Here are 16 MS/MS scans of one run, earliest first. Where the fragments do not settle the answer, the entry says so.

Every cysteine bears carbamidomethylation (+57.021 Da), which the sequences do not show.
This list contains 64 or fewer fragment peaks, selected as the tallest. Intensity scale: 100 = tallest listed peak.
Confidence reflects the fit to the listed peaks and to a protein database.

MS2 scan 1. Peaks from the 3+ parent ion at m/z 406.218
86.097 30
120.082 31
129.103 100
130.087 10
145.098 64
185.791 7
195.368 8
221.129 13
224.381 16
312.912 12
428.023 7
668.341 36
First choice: no peptide assigned

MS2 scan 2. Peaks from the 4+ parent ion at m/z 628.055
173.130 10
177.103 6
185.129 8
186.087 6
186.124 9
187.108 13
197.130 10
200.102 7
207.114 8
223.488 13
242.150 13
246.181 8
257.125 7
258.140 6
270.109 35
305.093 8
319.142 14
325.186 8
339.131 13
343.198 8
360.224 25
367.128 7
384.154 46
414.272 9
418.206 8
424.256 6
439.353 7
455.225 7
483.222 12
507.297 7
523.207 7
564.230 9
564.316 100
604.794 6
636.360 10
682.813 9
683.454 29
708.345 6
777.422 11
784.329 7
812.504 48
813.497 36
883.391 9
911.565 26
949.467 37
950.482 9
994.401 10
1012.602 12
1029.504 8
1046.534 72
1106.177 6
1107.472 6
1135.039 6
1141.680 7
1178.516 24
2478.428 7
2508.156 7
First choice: no confident match
A peptide near this m/z would explain some peaks: LGATVELRPLGK (2+, m/z 627.38): b3 242.150, b4 343.198, y4 414.272, y6 683.454, y7 812.504, y8 911.565

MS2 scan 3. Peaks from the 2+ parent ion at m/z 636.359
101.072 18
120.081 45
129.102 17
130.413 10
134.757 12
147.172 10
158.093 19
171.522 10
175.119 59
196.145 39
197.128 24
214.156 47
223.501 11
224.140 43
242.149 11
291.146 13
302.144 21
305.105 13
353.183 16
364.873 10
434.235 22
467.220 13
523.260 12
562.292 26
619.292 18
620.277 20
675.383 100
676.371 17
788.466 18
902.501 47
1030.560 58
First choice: none found

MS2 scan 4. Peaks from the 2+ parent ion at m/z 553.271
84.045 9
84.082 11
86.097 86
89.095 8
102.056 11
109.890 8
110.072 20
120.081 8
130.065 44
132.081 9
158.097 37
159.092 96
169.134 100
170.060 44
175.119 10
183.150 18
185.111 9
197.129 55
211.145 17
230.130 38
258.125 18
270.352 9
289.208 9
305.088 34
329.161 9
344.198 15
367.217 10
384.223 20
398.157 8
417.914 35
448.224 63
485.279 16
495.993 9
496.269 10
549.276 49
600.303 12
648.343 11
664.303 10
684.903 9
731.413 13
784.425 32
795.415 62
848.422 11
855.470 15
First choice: unidentified

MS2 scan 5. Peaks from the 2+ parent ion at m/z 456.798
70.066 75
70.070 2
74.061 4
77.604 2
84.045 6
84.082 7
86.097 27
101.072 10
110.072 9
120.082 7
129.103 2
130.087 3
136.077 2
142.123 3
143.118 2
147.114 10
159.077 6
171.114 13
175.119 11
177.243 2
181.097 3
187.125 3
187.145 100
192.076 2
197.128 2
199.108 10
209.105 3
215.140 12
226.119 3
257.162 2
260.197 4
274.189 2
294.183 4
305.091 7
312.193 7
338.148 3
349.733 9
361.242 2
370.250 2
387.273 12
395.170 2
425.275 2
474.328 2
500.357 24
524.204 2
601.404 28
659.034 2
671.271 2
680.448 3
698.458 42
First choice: TLPTLIVR
ID confidence: 90%
Calculated monoisotopic mass: 911.5804 Da; Intensity explained: 78%; Backbone bonds with an ion: 6 of 7; Order taken from the database: T1-L2
Peak identities: {"187.145": "a2", "70.066": "P immonium", "698.458": "y6", "601.404": "y5", "86.097": "L/I immonium", "500.357": "y4", "171.114": "int. PT-28", "215.140": "b2", "387.273": "y3", "175.119": "y1", "199.108": "int. PT", "349.733": "y6^2", "312.193": "b3", "74.061": "a1", "294.183": "b3-18", "181.097": "int. PT-18", "680.448": "y6-18", "274.189": "y2", "257.162": "y2-17", "370.250": "y3-17", "425.275": "int. LPTL", "197.128": "b2-18"}

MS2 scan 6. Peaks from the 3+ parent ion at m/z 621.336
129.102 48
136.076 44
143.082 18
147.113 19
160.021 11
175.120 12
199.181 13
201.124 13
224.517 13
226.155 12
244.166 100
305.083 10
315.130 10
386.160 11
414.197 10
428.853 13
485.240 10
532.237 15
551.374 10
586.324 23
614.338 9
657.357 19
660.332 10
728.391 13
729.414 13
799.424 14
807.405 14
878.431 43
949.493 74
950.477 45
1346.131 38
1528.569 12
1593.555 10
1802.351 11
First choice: none found

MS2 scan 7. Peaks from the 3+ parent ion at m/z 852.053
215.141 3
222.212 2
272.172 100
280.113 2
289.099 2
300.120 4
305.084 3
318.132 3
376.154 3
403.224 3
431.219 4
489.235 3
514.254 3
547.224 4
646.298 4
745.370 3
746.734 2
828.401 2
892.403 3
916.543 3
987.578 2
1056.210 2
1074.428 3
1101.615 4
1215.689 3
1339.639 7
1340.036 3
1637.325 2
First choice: TSELTLQCFEPNNQM(+15.99)VVCDPR
ID confidence: 90%
Calculated monoisotopic mass: 2553.1298 Da; Intensity explained: 74%; Backbone bonds with an ion: 7 of 20; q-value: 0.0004; From protein: Tubulin alpha chain (SMACR_04628, A0A8S9A4Y9); Order taken from the database: T1-E3, T5-Q14, C18-D19, P20-R21
Peak identities: {"272.172": "y2", "431.219": "b4", "646.298": "y5", "300.120": "b3-18", "547.224": "y4", "318.132": "b3", "514.254": "b5-18", "745.370": "y6", "892.403": "y7", "215.141": "int. LT", "828.401": "y7-64", "289.099": "int. QC"}

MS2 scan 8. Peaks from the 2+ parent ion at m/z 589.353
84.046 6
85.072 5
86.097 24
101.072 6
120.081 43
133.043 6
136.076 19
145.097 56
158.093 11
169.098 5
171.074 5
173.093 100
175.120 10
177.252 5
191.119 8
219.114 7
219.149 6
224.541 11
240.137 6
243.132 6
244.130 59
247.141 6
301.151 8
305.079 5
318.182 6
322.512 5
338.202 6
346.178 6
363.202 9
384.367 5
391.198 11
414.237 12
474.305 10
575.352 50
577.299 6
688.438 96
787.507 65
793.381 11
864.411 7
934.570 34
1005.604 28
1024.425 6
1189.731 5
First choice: TAAFVLTVLSR
ID confidence: 99%
Calculated monoisotopic mass: 1176.6867 Da; Intensity explained: 78%; Backbone bonds with an ion: 7 of 10; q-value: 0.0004; From protein: RNA helicase (SMACR_03227, A0A8S8ZZ79); Order taken from the database: T1-A2, V8-S10
Peak identities: {"173.093": "b2", "688.438": "y6", "787.507": "y7", "244.130": "b3", "145.097": "a2", "575.352": "y5", "120.081": "F immonium", "934.570": "y8", "1005.604": "y9", "86.097": "L/I immonium", "391.198": "b4", "158.093": "y1-17", "175.120": "y1", "474.305": "y4", "363.202": "a4", "191.119": "int. AF-28", "219.114": "int. AF", "318.182": "int. AFV"}

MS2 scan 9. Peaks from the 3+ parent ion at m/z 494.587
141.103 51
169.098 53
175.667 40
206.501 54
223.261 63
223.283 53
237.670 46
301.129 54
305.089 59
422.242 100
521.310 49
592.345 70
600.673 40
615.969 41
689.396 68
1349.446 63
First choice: WNYTDIPAVFGAK
ID confidence: 90%
Calculated monoisotopic mass: 1480.7351 Da; Intensity explained: 38%; Backbone bonds with an ion: 5 of 12; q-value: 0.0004; From protein: Pyruvate decarboxylase (SMACR_03488, A0A8S8ZJ11); Order taken from the database: W1-N2, Y3-I6, F10-K13
Peak identities: {"422.242": "y4", "592.345": "y6", "689.396": "y7", "301.129": "b2", "521.310": "y5"}

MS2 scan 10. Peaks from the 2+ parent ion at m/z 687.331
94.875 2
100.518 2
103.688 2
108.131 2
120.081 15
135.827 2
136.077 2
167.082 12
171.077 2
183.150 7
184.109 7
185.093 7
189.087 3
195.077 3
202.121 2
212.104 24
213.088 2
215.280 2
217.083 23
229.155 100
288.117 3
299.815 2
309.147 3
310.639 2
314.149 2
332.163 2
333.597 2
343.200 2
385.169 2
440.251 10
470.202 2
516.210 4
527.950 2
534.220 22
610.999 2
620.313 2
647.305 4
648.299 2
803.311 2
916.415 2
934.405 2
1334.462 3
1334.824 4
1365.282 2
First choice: unidentified

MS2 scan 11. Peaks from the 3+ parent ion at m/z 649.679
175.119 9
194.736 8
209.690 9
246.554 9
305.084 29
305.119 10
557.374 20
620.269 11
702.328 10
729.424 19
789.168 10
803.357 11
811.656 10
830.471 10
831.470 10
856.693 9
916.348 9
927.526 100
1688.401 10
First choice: AQSFADLSSLPTGDVGLLR
ID confidence: 90%
Calculated monoisotopic mass: 1946.0109 Da; Intensity explained: 61%; Backbone bonds with an ion: 6 of 18; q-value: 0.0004; From protein: SET domain-containing protein (SMACR_06551, A0A8S8ZS57); Order taken from the database: A1-D6, L7-L10, G13-D14, V15-L18
Peak identities: {"927.526": "y9", "557.374": "y5", "729.424": "y7", "620.269": "b6", "803.357": "b8-17", "831.470": "y8 iso1", "830.471": "y8", "175.119": "y1"}

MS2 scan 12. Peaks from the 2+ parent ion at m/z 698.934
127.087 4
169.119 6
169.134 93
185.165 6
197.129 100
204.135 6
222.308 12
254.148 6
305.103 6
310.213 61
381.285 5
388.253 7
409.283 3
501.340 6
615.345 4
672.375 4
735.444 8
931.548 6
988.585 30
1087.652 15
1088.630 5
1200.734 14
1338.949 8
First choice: unidentified

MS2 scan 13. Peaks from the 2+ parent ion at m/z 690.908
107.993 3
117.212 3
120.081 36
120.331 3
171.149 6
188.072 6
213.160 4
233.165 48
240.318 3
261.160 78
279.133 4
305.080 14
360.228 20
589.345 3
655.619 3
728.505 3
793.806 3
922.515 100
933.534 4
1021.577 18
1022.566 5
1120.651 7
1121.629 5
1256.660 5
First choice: FLVVPYLQFVR
ID confidence: 90%
Calculated monoisotopic mass: 1379.7965 Da; Intensity explained: 81%; Backbone bonds with an ion: 3 of 10; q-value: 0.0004; From protein: MoaB/Mog domain-containing protein (SMACR_05676, A0A8S8ZGB4); Order taken from the database: F1-L2, P5-R11
Peak identities: {"922.515": "y7", "261.160": "b2", "233.165": "a2", "120.081": "F immonium", "360.228": "b3", "1021.577": "y8", "1120.651": "y9", "213.160": "int. LV"}

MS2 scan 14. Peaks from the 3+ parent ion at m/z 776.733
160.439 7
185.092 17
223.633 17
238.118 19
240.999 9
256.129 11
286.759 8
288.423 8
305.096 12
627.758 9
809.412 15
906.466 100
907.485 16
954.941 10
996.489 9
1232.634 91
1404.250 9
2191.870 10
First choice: no reliable match

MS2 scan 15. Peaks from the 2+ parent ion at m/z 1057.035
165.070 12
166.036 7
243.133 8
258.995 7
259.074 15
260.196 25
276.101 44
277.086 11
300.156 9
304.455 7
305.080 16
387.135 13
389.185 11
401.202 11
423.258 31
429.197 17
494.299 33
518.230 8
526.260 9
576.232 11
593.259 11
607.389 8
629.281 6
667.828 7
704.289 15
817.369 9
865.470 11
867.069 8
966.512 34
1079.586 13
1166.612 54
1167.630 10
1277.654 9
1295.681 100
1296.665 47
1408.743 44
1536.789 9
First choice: no reliable match

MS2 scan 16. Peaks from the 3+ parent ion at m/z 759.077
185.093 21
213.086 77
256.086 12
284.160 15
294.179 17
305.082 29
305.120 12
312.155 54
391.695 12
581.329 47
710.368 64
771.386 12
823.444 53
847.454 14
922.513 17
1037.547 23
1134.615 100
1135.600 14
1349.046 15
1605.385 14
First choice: not identified

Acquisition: Source species: Sordaria macrospora. Sample details: genotype: wild type; medium: SWG medium. The protease here was trypsin. Mass spectrometer: Q Exactive HF. Fragmentation method: HCD.